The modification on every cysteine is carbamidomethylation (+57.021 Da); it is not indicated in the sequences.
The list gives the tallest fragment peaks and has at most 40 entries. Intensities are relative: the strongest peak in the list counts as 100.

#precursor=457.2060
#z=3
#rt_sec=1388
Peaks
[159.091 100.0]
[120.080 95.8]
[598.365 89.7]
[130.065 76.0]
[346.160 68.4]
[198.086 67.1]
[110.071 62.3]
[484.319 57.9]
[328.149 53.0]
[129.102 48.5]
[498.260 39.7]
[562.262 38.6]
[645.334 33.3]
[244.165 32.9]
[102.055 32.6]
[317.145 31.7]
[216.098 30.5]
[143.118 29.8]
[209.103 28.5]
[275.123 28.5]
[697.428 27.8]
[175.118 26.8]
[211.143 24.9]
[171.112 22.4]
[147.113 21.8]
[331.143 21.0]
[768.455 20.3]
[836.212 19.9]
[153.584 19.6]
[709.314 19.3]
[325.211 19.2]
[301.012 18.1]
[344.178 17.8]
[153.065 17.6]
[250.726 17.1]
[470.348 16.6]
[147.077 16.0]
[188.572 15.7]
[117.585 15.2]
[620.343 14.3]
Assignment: AHHWEFGNM(+15.99)PK, secure
Calculated monoisotopic mass: 1368.6033 Da
Mass error: -5.2 ppm
Share of listed intensity explained: 44%
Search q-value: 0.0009
From protein: Putative Cytochrome c (NITMOv2_1146, A0A0K2GAE6)
Protein positions: 94-104
Protein's organism: Nitrospira moscoviensis
Measured neutral mass: 1368.596 Da
Residues whose order the peaks leave open: A1-H2, W4-E5, G7-M9
Ion assignments:
y1 147.113
y2 244.165
y5 562.262
b2 209.103
b3 346.160
b5(2+) 331.143
y1-H2O 129.102
y6-CH4SO 645.334
b3-H2O 328.149
imm E 102.055
imm H 110.071
imm F 120.080
imm W 159.091
Probable co-eluting peptide: GSAVNPVLR (2+, m/z 456.76): y1 175.118, b3 216.098, y4 484.319, y5 598.365, y6 697.428

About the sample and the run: Organism: Nitrospira moscoviensis. Cleavage enzyme: trypsin. Spectra from Q Exactive.